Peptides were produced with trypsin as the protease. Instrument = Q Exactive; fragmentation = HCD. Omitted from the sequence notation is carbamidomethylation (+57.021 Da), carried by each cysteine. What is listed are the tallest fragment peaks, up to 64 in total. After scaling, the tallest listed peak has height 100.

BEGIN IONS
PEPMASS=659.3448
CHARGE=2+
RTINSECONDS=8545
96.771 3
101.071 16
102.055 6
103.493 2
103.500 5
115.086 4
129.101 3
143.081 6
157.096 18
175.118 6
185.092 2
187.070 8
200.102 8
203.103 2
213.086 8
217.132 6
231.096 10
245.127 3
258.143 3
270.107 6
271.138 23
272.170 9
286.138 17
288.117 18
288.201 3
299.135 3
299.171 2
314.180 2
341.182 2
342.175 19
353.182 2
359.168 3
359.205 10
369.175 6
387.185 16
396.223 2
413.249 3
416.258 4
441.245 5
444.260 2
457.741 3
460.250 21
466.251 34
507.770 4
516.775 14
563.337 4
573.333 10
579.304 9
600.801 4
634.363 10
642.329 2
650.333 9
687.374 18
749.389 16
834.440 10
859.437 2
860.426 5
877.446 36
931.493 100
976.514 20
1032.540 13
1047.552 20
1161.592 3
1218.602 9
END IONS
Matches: {"VGETPFNITSPR": "99%"}
Modifications: none | Formula: C58H92N16O19 | Calculated monoisotopic mass: 1316.6725 Da | Share of listed intensity explained: 66% | Bonds covered: 11 of 11 | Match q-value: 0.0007 | Specificity: one end was not made by the enzyme | Order not shown by the fragments: none
Matched peaks:
102.055,immonium E
129.101,a2
157.096,b2
175.118,y1
185.092,internal SP
187.070,internal GE
203.103,internal ET-CO
213.086,internal ET-H2O
217.132,internal PF-CO
231.096,internal ET
245.127,internal PF
258.143,a3
270.107,internal GET-H2O
272.170,y2
286.138,b3
288.117,internal GET
342.175,y3-NH3
359.168,internal PFN
359.205,y3
369.175,b4-H2O
387.185,b4
457.741,y8-NH3^2
460.250,y4
466.251,y8^2
507.770,y9-H2O^2
516.775,y9^2
573.333,y5
600.801,y11-H2O^2
650.333,precursor-H2O^2
687.374,y6
834.440,y7
931.493,y8
1032.540,y9
1161.592,y10
1218.602,y11